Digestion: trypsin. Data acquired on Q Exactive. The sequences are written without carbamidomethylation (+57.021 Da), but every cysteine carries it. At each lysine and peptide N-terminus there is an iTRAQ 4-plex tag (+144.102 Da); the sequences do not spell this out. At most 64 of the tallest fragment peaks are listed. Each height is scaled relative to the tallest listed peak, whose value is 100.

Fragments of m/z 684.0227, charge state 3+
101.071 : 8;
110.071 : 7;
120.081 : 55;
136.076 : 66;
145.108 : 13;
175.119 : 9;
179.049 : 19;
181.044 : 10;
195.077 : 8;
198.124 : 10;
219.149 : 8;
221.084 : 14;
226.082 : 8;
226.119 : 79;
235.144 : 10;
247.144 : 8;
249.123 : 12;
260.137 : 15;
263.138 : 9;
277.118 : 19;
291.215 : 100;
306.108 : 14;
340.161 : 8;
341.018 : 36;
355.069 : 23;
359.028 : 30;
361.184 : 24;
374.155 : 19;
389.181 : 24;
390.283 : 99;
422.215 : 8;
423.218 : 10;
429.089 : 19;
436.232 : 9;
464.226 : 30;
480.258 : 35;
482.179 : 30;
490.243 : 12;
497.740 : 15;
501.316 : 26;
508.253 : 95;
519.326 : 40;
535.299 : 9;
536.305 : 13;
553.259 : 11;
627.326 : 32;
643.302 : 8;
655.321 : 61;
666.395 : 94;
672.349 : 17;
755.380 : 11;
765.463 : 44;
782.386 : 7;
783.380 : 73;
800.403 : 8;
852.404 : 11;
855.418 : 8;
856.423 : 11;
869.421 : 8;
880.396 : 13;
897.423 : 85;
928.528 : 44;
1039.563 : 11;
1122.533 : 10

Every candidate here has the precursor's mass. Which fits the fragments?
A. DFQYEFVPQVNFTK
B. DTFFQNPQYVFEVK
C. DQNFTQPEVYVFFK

Answer: B
b and y ions with a match: 2 for A, 13 for B and 2 for C.

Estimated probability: 99%
Identified fragments: 101.071 imm(Q), 120.081 imm(F), 136.076 imm(Y), 145.108 intact tag, 198.124 PQ-CO internal, 219.149 VF-CO internal, 226.119 PQ internal, 235.144 YV-CO internal, 247.144 VF internal, 249.123 TF internal, 260.137 b1, 263.138 YV internal, 277.118 FE internal, 291.215 y1, 340.161 QNP internal, 361.184 b2, 389.181 PQY internal, 390.283 y2, 480.258 a3, 490.243 b3-H2O, 501.316 y3-H2O, 508.253 b3, 519.326 y3, 627.326 a4, 655.321 b4, 666.395 y4, 755.380 a5, 765.463 y5, 783.380 b5, 880.396 b6-NH3, 897.423 b6, 928.528 y6, 1039.563 y7-NH3, 1122.533 b8